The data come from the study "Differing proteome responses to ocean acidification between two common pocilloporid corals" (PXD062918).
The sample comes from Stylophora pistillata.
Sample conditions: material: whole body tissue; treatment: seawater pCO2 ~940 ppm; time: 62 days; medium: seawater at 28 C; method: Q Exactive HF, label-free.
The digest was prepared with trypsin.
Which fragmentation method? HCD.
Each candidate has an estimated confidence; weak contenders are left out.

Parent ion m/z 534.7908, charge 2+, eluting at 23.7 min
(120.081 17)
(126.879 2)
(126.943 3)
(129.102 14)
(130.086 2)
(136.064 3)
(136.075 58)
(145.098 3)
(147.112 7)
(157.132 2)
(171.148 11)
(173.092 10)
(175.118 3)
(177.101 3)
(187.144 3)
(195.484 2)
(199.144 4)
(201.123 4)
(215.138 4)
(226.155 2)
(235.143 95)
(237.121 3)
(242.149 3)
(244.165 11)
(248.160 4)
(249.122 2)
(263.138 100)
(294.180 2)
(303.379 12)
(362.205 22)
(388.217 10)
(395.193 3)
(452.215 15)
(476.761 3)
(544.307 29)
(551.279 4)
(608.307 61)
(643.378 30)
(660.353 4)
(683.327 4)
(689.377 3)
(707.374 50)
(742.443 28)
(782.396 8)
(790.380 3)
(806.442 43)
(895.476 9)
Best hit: VYVVGVGM(+15.99)TK (high, 99%)
Modified residues: oxidation on M8
Bond coverage: 8 of 9
From protein: Sterol carrier protein 2 (SCP2, A0A2B4SNM5)
Species: Stylophora pistillata
Interpreted peaks: y1-H2O 129.102, y1-NH3 130.086, imm. Y 136.075, y1 147.112, int VV-CO 171.148, int VV 199.144, a2 235.143, y2 248.160, b2 263.138, b3 362.205, y4-CH4SO 388.217, y3 395.193, y4 452.215, y6-CH4SO 544.307, y5 551.279, y6 608.307, y7-CH4SO 643.378, y7 707.374, y8-CH4SO 742.443, y8 806.442